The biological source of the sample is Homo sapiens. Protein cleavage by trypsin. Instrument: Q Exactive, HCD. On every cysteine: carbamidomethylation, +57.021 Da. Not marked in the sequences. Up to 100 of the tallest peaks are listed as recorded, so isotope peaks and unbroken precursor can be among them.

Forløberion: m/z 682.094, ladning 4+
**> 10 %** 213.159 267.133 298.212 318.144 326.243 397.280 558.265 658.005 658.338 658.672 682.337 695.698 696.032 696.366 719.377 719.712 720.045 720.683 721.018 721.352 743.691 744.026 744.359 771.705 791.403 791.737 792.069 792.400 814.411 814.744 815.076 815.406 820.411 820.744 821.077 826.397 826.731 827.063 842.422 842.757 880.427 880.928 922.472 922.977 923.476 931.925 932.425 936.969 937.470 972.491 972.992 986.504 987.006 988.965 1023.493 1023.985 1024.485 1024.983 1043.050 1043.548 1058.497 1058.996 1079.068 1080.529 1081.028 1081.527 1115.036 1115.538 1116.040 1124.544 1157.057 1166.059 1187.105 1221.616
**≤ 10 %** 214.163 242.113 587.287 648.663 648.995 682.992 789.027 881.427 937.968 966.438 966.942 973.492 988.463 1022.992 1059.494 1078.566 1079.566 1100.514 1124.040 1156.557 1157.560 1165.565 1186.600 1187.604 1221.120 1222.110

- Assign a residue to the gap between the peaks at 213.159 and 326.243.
  Peak-to-peak difference 113.084; matches leucine or isoleucine (L/I), residue mass 113.084.

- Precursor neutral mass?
  Evaluating 4 × (m/z − 1.00728) gives 2724.347 Da.

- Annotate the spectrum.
  * 267.133 = y2
* 213.159 = b2
* 326.243 = b3
* 397.280 = b4
* 922.472 = b15^2+
* 986.504 = b16^2+
* 658.005 = b16^3+
* 1043.050 = b17^2+
* 695.698 = b17^3+
* 1078.566 = b18^2+
* 719.377 = b18^3+
* 1186.600 = b20^2+
* 791.403 = b20^3+
* 820.411 = b21^3+
* 1115.538 = y10-17
* 558.265 = y10-17^2+
* 1221.120 = b21-18^2+
* 298.212 = internal-LLA
* 214.163 = b2 isotope
* 658.338 = b16^3+ isotope
* 658.672 = b16^3+ 2nd isotope
* 696.032 = b17^3+ isotope
* 696.366 = b17^3+ 2nd isotope
* 719.712 = b18^3+ isotope
* 720.045 = b18^3+ 2nd isotope
* 791.737 = b20^3+ isotope
* 792.069 = b20^3+ 2nd isotope
* 792.400 = b20^3+ 3rd isotope
* 820.744 = b21^3+ isotope
* 821.077 = b21^3+ 2nd isotope
* 922.977 = b15^2+ isotope
* 923.476 = b15^2+ 2nd isotope
* 987.006 = b16^2+ isotope
* 1043.548 = b17^2+ isotope
* 1079.068 = b18^2+ isotope
* 1079.566 = b18^2+ 2nd isotope
* 1187.105 = b20^2+ isotope
* 1187.604 = b20^2+ 2nd isotope
* 1221.616 = b21-18^2+ isotope
* 1222.110 = b21-18^2+ 2nd isotope

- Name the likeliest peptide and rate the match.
  VLLALFCHEPCRPLHQLATDSTF
Match probability: 0.99
Next best: none

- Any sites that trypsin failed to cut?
  No site was missed.

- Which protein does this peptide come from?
  Transcription intermediary factor 1-beta (TRIM28, Q13263), residues 707 to 729.

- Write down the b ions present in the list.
  b2, b3, b4, b15, b16, b17, b18, b20 and b21.